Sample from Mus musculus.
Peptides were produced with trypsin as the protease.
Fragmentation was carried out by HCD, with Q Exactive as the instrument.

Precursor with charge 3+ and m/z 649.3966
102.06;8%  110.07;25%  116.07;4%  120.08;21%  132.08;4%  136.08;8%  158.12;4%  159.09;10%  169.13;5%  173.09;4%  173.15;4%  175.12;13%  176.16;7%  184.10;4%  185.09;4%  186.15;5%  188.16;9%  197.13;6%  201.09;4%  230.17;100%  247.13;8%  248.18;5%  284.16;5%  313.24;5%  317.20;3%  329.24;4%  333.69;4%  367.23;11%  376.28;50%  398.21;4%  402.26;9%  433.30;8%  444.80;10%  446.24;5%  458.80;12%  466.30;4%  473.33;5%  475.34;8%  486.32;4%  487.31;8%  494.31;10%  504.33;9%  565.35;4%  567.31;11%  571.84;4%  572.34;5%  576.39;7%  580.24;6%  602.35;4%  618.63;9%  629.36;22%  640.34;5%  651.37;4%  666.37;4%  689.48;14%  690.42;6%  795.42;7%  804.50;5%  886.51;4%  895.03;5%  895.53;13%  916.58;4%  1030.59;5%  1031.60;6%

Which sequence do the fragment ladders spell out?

Neutral mass 1945.168 Da (precursor m/z 649.3966, 3+).

y ions, from the C-terminus, starting at water plus a proton (19.018):
y1 376.28: +357.26 = K(+229.16)
y2 475.34: +99.06 = V
y3 576.39: +101.05 = T
y4 689.48: +113.09 = L/I
y5 804.50: +115.02 = D
y7 1030.59: +226.09 = possibly E + P (order not shown)
Gap from the last y ion to MH+: 915.59 = an unread stretch

We read the b series from the N-terminus, starting from a proton (1.007):
b1 317.20: +316.19 = S with the terminal +229.16
b2 446.24: +129.04 = E
b4 916.58: +470.34 = possibly K(+229.16) + L/I (order not shown)

So far the sequence reads [TMT6plex]-SE[470.34 Da][226.09 Da]DLTVK[TMT6plex], with masses in place of the unread parts. Each L may be isoleucine.

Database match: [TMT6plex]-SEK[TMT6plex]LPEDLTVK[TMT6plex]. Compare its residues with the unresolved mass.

- K[TMT6plex]L: calculated 470.342, observed 470.34
- PE: calculated 226.095, observed 226.09
The peptide's calculated mass is 1945.170 Da.

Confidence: 0.99
Labelled peaks:
102.06: immonium E
230.17: whole tag
317.20: b1
376.28: y1
402.26: b3^2+
446.24: b2
458.80: b4^2+
475.34: y2
571.84: b6^2+
572.34: y8^2+
576.39: y3
629.36: b7^2+
689.48: y4
804.50: y5
916.58: b4
1030.59: y7
1031.60: y7 M+1